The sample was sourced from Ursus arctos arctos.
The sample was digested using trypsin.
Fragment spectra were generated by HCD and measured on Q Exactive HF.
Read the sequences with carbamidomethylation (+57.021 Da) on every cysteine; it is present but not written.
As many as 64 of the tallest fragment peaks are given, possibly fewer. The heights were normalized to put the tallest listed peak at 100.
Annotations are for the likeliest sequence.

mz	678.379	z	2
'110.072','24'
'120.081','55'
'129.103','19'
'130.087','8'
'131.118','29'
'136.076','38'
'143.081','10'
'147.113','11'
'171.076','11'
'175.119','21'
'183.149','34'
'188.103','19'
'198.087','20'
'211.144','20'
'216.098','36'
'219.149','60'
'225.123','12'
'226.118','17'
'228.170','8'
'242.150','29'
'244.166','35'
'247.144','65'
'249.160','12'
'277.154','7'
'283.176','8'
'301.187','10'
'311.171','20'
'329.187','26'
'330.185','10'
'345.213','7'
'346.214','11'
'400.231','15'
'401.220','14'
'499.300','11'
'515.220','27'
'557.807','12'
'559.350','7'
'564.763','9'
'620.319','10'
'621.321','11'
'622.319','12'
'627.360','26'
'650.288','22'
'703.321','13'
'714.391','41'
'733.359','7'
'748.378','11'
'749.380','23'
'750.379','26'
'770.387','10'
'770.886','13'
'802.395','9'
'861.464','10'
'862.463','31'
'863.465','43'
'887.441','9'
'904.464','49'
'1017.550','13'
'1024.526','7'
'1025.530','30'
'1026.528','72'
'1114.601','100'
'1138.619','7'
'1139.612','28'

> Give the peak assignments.
y1 +R (175.12), y4 +APG (400.23), y5 +V (499.30), y7 +GA (627.36), y8 +S (714.39), y9 +W(+3.99) (904.46), y10 +L (1017.55), y11 +P (1114.60), y11(2+) (557.81), b2 +LQ (242.15), y9-17 (887.44), b2-17 (225.12), internal SGA-18 (198.09), internal SGA (216.10), internal APG (226.12), internal PLW(+3.99) (401.22)

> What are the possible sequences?
LQPLW(+3.99)SGAVAPGR
Confidence in the match: highly likely

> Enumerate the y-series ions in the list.
y1, y4, y5, y7, y8, y9, y10 and y11.

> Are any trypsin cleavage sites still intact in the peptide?
None present.

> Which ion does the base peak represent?
For m/z 1114.601, the assignment is y11: the last 11 residues (PLWSGAVAPGR), charge 1+.